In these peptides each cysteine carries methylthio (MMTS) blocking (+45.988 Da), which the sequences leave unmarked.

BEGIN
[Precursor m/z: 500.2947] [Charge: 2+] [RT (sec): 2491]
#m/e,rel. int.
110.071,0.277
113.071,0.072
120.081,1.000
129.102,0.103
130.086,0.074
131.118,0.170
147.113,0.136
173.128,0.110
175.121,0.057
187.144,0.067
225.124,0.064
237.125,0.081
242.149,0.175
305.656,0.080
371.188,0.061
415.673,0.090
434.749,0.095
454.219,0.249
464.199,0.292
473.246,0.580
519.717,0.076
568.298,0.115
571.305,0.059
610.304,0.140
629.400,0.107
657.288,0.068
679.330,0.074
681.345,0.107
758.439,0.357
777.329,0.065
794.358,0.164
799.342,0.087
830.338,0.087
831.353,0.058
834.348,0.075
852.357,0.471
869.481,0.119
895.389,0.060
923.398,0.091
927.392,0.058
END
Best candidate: LQELQQLK, probability 0.90
Mods: none | Calculated monoisotopic mass: 998.5760 Da | Bond coverage: 3 of 7 | Protein match: Interferon-induced protein 35 (Ifi35, F7FJL7) | Residues: 23-30 | Taxon: Rattus norvegicus | Order taken from the database: L1-Q2, L4-L7
Fragment matches: 129.102 [y1-H2O] | 130.086 [y1-NH3] | 147.113 [y1] | 225.124 [b2-NH3] | 242.149 [b2] | 371.188 [b3] | 434.749 [y7-H2O^2] | 629.400 [y5] | 758.439 [y6] | 869.481 [y7-NH3]

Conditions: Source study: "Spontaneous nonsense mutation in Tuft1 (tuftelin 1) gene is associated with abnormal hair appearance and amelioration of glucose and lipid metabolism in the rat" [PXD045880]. Sample source (organism): Rattus norvegicus. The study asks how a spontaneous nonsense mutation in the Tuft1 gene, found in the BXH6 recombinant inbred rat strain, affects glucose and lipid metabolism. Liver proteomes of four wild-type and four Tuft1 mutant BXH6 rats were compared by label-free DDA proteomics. Sample conditions: strain: BXH6 recombinant inbred; material: liver; genotype: Tuft1 nonsense mutant. Proteolysis: trypsin. Which instrument and fragmentation? Orbitrap Exploris 480 and HCD.